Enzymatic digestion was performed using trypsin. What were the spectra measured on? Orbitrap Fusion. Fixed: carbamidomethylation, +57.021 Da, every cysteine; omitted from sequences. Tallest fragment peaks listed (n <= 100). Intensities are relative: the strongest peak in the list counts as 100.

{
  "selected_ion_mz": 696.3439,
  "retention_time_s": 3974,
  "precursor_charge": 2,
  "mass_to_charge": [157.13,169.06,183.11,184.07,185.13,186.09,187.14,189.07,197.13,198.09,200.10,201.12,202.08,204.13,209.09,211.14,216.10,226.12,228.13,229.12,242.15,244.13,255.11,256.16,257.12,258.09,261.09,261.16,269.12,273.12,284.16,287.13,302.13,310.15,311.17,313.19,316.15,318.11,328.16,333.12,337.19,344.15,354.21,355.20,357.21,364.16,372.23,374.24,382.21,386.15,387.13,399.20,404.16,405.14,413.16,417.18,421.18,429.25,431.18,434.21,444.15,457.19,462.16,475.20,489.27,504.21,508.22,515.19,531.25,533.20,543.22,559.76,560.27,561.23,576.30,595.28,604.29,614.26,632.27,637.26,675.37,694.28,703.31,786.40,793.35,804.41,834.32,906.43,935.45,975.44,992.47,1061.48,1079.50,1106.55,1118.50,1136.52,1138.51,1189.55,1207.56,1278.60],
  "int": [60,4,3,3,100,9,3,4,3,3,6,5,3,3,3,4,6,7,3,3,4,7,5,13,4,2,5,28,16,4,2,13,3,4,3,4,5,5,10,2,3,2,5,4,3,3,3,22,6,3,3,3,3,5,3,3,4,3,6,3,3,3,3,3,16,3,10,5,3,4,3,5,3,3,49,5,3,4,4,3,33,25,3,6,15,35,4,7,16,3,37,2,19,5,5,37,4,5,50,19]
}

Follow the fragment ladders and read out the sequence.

The precursor, m/z 696.3439 with charge state 2+, has neutral mass 1390.673 Da.

In the y series, reading runs from the C-terminus and begins at water plus a proton (19.018):
y2 261.16: +242.14 = a mass that would fit E + L/I, or K + N
y3 374.24: +113.08 = L/I
y4 489.27: +115.03 = D
y5 576.30: +87.03 = S
y6 675.37: +99.07 = V
y7 804.41: +129.04 = E
y8 935.45: +131.04 = M
y9 992.47: +57.02 = G
y10 1079.50: +87.03 = S
y11 1136.52: +57.02 = G
y12 1207.56: +71.04 = A
y13 1278.60: +71.04 = A
The last y ion falls 113.08 short of MH+, which corresponds to L/I

b series, N-terminal end first, starting from the mass of a proton (1.007):
b2 185.13: +184.12 = a mass that would fit A + L/I
b3 256.16: +71.03 = A
b4 313.19: +57.03 = G

So far the sequence reads LAAGSGMEVSDL{242.14}, with masses in place of the unread parts. L is written for L/I.

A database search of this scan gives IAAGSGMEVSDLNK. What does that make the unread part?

The gap of 242.14 is NK, calculated 242.138.
The peptide's calculated mass is 1390.676 Da.

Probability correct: 0.99
Peak assignments: 185.13: b2 | 157.13: a2 | 1207.56: y12 | 576.30: y5 | 1136.52: y11 | 992.47: y9 | 804.41: y7 | 675.37: y6 | 261.16: y2 | 374.24: y3 | 1079.50: y10 | 1278.60: y13 | 489.27: y4 | 935.45: y8 | 256.16: b3 | 244.13: y2-NH3 | 382.21: b5-H2O | 200.10: int. AAG | 786.40: y7-H2O | 431.18: int. EVSD | 216.10: int. AGS | 405.14: int. SGME | 318.11: int. GME | 261.09: int. ME | 595.28: y12-H2O(2+) | 1118.50: y11-H2O | 559.76: y11-H2O(2+) | 201.12: int. EV-CO | 316.15: int. EVS | 1189.55: y12-H2O | 273.12: int. AGSG | 313.19: b4 | 189.07: int. GM | 531.25: y10-H2O(2+) | 229.12: int. EV | 417.18: int. GMEV | 975.44: y9-NH3 | 198.09: int. AGS-H2O | 357.21: y3-NH3 | 302.13: int. VSD | 228.13: int. LN | 184.07: int. GSG-H2O | 202.08: int. GSG | 333.12: int. GSGM | 1061.48: y10-H2O
Probably co-isolated: GQTLSLVGESGCGK (2+), giving 186.09: b2 | 204.13: y2 | 287.13: b3 | 364.16: y3 | 421.18: y4 | 508.22: y5 | 637.26: y6 | 694.28: y7 | 793.35: y8 | 906.43: y9 | 1106.55: y11